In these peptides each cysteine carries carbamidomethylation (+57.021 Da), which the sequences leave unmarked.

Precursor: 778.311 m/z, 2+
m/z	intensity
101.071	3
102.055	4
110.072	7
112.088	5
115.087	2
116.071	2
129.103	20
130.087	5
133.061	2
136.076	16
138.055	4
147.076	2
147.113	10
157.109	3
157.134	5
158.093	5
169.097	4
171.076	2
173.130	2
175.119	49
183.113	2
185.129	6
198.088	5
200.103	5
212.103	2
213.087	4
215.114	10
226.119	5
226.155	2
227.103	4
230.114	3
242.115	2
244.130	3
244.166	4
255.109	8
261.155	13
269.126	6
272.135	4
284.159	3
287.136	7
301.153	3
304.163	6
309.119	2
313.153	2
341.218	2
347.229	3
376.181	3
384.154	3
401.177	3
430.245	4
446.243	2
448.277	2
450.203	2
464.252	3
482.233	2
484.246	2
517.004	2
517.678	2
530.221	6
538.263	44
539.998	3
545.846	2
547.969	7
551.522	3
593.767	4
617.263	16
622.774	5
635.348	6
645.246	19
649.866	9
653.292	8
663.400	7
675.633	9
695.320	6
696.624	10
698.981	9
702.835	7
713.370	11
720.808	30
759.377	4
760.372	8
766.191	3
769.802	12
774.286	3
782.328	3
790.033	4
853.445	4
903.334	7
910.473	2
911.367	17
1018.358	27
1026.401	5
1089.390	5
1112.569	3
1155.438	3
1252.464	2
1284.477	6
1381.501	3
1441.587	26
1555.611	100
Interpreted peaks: 175.119 (y1) | 304.163 (y2) | 538.263 (y4) | 653.292 (y5) | 782.328 (y6) | 911.367 (y7) | 1026.401 (y8) | 1155.438 (y9) | 1284.477 (y10) | 720.808 (y11(2+)) | 272.135 (b2) | 401.177 (b3) | 530.221 (b4) | 645.246 (b5) | 774.286 (b6) | 903.334 (b7) | 1018.358 (b8) | 1089.390 (b9) | 1252.464 (b10) | 1381.501 (b11) | 157.109 (y1-H2O) | 158.093 (y1-NH3) | 287.136 (y2-NH3) | 450.203 (y3-NH3) | 255.109 (b2-NH3) | 384.154 (b3-NH3) | 769.802 (precursor-NH3(2+)) | 1555.611 (precursor) | 102.055 (imm E) | 112.088 (imm R-NH3) | 136.076 (imm Y)
Putative IDs: {"DREEDEEDAYER": "99%"}
Modifications: none
Calculated monoisotopic mass: 1554.6070 Da
Explained intensity: 54%
Cleavages seen: 11 of 11
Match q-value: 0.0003
Organism: Homo sapiens
Order taken from the database: none

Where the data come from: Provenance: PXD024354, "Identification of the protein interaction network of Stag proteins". Sample organism: Homo sapiens. The sample: strain: HCT116 RAD21-mAID-mClover OsTIR1; material: chromatin-bound protein immunoprecipitate. Protein digestion was performed with trypsin. Acquisition was done on Q Exactive. Note that fragments of known charge are reported as if singly charged.